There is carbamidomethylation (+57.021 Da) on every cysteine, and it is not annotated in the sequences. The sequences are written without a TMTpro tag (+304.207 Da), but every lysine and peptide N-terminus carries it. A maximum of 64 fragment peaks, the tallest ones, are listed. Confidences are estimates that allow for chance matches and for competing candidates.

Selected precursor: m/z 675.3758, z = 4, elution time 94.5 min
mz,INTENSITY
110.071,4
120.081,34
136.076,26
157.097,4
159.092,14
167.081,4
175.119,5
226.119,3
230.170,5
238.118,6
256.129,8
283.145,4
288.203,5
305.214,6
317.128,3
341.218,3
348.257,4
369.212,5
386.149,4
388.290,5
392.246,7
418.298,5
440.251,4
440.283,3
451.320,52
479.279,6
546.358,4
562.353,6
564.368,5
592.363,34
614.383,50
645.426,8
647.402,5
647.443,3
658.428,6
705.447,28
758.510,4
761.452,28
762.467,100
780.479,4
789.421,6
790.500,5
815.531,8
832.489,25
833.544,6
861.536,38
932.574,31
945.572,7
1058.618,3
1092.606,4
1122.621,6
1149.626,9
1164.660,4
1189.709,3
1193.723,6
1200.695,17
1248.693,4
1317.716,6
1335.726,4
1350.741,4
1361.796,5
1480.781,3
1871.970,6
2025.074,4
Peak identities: [(451.320, "y1"), (614.383, "y2"), (761.452, "y3"), (832.489, "y4"), (945.572, "y5"), (1200.695, "y8"), (392.246, "b1"), (479.279, "b2"), (592.363, "b3"), (705.447, "b4"), (762.467, "b5"), (861.536, "b6"), (932.574, "b7"), (1092.606, "b8"), (1149.626, "b9"), (1248.693, "b10"), (1335.726, "b11"), (1317.716, "b11-H2O"), (1480.781, "b12-H2O"), (564.368, "a3"), (833.544, "a6"), (157.097, "GV internal"), (238.118, "PSA-H2O internal"), (256.129, "PSA internal"), (317.128, "CGV internal"), (341.218, "IGVA internal"), (369.212, "PSAL internal"), (440.251, "PSALA internal"), (120.081, "imm. F"), (136.076, "imm. Y"), (305.214, "whole tag")]
Candidate peptides: {"SSLIGVACGVSYPSALAFYK": "very high"}
Chemical formula: C112[13C]14H198N24[15N]4O34S | Mass error: +1.6 ppm | Intensity explained: 77% | Protein match: Complex I assembly factor TMEM126B, mitochondrial (Tmem126b, B2RZD2) | Residues: 143-162 | Protein's organism: Rattus norvegicus | Measured neutral mass: 2697.474 Da

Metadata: The specimen is from Rattus norvegicus. Conditions of this sample: material: hippocampus; time: young adult (8 weeks old at start); tmt mix: ethanol gavage and water gavage rats; fraction: 21. Proteins were proteolysed with trypsin. Spectra were acquired on Q Exactive HF.